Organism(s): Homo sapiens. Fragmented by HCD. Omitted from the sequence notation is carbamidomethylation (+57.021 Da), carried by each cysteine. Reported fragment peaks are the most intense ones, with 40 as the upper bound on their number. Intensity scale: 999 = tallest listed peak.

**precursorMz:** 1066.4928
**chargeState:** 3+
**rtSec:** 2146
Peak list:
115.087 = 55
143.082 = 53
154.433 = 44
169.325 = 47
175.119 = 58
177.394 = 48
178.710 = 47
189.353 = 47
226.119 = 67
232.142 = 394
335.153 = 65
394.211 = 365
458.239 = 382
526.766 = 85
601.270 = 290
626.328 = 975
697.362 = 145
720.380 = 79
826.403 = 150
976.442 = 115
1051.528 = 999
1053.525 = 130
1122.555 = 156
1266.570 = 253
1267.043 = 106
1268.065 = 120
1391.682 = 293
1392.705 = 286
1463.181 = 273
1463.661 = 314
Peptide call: [Carbamyl]-PLGEAPPGTPPCRLCCPATAPQEAPAPEGR
Estimated confidence: 90%
Modifications: carbamylation on the N-terminus; Elemental formula: C134H213N41O44S3; Backbone bonds with an ion: 9 of 29; Protein's organism: Homo sapiens; Neutral mass: 3196.457 Da
Fragment ions: 175.119 [y1], 226.119 [int PQ], 232.142 [y2], 458.239 [y4], 626.328 [y6], 697.362 [y7], 826.403 [y8], 1051.528 [y10], 1122.555 [y11], 1391.682 [y14], 1463.661 [y28-H2O^2]